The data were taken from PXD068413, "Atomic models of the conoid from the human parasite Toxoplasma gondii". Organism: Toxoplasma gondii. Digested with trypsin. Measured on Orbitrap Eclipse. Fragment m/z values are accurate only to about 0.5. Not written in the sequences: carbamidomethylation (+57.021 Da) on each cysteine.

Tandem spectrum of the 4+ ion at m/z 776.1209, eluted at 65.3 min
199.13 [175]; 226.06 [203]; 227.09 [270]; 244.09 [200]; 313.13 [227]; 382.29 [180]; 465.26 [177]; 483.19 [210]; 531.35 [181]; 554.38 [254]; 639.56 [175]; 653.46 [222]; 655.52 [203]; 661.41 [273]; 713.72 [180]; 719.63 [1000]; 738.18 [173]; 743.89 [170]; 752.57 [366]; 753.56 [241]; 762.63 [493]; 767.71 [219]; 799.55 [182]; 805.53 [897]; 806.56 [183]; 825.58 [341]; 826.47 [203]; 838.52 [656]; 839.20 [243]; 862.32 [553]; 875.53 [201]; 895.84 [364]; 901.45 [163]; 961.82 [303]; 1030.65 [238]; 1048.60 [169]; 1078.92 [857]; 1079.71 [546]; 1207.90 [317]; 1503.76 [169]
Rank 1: ENSSTAVGSIPHFSALPESEWDYKQHGK
Estimated probability: 90%
Modifications: none
Molecular formula: C137H201N37O46
Monoisotopic mass: 3100.4526 Da
Precursor error: +0.6 ppm
Taxon: Toxoplasma gondii
Precursor neutral mass: 3100.454 Da
Order taken from the database: E1-N2, T5-A6, V7-I10, P11-H12, F13-L16, P17-E18, S19-E20, D22-K28
Peak annotations: 226.06 -> b2-H2O, 227.09 -> b2-NH3, 244.09 -> b2, 313.13 -> b3-H2O, 531.35 -> y8++, 639.56 -> y10++, 661.41 -> a7, 719.63 -> y18+++, 752.57 -> y12++, 838.52 -> y22+++, 875.53 -> y7, 895.84 -> y24+++, 961.82 -> y16++, 1078.92 -> y18++, 1503.76 -> y12